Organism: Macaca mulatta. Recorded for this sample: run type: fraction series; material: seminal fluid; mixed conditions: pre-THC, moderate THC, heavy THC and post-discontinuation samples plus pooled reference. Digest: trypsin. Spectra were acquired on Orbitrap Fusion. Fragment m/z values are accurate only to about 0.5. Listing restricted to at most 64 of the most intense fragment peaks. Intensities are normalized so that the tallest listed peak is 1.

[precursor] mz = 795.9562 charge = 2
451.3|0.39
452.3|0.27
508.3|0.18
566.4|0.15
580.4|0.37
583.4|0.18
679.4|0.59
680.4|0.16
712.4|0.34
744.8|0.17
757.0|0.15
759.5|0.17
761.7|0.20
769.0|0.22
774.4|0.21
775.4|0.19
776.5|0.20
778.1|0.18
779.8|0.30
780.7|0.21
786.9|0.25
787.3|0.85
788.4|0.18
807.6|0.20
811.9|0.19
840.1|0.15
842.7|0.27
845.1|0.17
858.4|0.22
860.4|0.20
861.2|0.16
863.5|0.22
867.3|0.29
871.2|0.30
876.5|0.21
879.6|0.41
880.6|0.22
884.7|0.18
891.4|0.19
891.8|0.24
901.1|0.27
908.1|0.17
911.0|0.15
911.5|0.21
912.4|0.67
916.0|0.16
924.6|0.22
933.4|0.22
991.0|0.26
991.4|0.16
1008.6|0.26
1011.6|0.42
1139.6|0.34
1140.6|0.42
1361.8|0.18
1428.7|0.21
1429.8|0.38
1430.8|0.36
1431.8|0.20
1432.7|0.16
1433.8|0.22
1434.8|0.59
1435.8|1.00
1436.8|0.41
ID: [+304.2071]-FMETVVEK[+304.2071] - near certain
Calculated mass: 1589.8984 Da | Explained intensity: 34% | Backbone bonds with an ion: 6 of 7 | Protein match: Clusterin (CLU, A0A5F7ZJ02) | Species: Macaca mulatta | Neutral mass: 1589.898 Da
Explained peaks:
451.3|0.39 y1
452.3|0.27 b1
508.3|0.18 unassigned
566.4|0.15 unassigned
580.4|0.37 y2
583.4|0.18 b2
679.4|0.59 y3
680.4|0.16 y3 isotope
712.4|0.34 b3
744.8|0.17 unassigned
757.0|0.15 unassigned
759.5|0.17 unassigned
761.7|0.20 unassigned
769.0|0.22 unassigned
774.4|0.21 unassigned
775.4|0.19 unassigned
776.5|0.20 unassigned
778.1|0.18 unassigned
779.8|0.30 unassigned
780.7|0.21 unassigned
786.9|0.25 unassigned
787.3|0.85 precursor-H2O++
788.4|0.18 unassigned
807.6|0.20 unassigned
811.9|0.19 unassigned
840.1|0.15 unassigned
842.7|0.27 unassigned
845.1|0.17 unassigned
858.4|0.22 unassigned
860.4|0.20 unassigned
861.2|0.16 unassigned
863.5|0.22 unassigned
867.3|0.29 unassigned
871.2|0.30 unassigned
876.5|0.21 unassigned
879.6|0.41 y5
880.6|0.22 y5 isotope
884.7|0.18 unassigned
891.4|0.19 unassigned
891.8|0.24 unassigned
901.1|0.27 unassigned
908.1|0.17 unassigned
911.0|0.15 unassigned
911.5|0.21 unassigned
912.4|0.67 b5
916.0|0.16 unassigned
924.6|0.22 unassigned
933.4|0.22 unassigned
991.0|0.26 unassigned
991.4|0.16 unassigned
1008.6|0.26 y6
1011.6|0.42 b6
1139.6|0.34 y7
1140.6|0.42 b7
1361.8|0.18 unassigned
1428.7|0.21 unassigned
1429.8|0.38 unassigned
1430.8|0.36 unassigned
1431.8|0.20 unassigned
1432.7|0.16 unassigned
1433.8|0.22 unassigned
1434.8|0.59 unassigned
1435.8|1.00 unassigned
1436.8|0.41 unassigned